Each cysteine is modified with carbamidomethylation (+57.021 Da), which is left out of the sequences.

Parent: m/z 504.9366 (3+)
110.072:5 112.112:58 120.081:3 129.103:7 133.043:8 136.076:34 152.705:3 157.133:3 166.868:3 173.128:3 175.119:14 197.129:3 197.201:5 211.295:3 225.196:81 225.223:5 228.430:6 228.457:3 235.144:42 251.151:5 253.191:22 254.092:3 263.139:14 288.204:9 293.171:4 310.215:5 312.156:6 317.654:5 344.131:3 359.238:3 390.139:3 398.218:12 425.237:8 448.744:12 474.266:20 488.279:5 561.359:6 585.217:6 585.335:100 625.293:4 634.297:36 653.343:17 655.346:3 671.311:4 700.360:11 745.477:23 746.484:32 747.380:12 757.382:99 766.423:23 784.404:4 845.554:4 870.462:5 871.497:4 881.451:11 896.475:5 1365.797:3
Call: IHFPTGLLCGEIR 99%
Elemental formula: C68H109N19O18S
Calculated monoisotopic mass: 1511.7919 Da
Mass error: -2.6 ppm
Share of listed intensity explained: 21%
Cleavages seen: 9 of 12
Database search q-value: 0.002
From protein: Trafficking protein particle complex subunit 8 (Trappc8, F1M9W9)
Position in protein: 924-936
Measured neutral mass: 1511.788 Da
Labelled peaks:
y5	634.297
b7	766.423
y4	474.266
b6	653.343
y1	175.119
b3	398.218
y6	747.380
y12 2+	700.360
y2	288.204
imm C(cam)	133.043
imm H	110.072
y5 2+	317.654
b2	251.151
imm F	120.081

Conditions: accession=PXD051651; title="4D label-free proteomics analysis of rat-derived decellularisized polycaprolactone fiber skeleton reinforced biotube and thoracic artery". The sample was taken from Rattus norvegicus. Experimental condition: material: decellularized polycaprolactone fiber reinforced biotube. Peptides were produced with trypsin as the protease. Spectra from Orbitrap Fusion, fragmentation method HCD.